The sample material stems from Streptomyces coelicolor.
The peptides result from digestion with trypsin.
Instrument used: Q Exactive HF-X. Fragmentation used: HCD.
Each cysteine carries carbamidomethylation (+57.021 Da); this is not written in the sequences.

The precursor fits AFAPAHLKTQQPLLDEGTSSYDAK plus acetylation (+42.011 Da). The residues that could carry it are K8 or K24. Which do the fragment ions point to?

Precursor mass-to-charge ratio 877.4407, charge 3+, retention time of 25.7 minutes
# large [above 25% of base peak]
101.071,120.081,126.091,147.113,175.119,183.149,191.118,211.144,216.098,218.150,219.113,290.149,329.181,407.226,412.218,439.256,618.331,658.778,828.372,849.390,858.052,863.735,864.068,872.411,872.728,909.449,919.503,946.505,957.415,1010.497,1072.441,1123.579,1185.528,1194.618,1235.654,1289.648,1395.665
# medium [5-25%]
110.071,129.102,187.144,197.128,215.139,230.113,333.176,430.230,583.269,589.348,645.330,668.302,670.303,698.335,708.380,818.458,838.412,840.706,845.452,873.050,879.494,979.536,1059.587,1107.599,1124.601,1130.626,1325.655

Localized to K8: AFAPAHLK[Acetyl]TQQPLLDEGTSSYDAK. ion(s): y8 at 828.372, y10 at 1072.441 and y11 at 1185.528 | fits: K8 | does not fit: K24.

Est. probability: 99%
Fragment annotation: 147.113 is y1; 218.150 is y2; 333.176 is y3; 583.269 is y5; 670.303 is y6; 828.372 is y8; 957.415 is y9; 1072.441 is y10; 1185.528 is y11; 1395.665 is y13; 698.335 is y13 2+; 219.113 is b2; 290.149 is b3; 708.380 is b7; 979.536 is b9; 1107.599 is b10; 1235.654 is b11; 618.331 is b11 2+; 129.102 is y1-H2O; 191.118 is a2; 439.256 is int. PLLD; 589.348 is int. PAHLK[Acetyl]; 101.071 is Imm-Q; 110.071 is Imm-H; 120.081 is Imm-F; 126.091 is Imm-K(ac)-NH3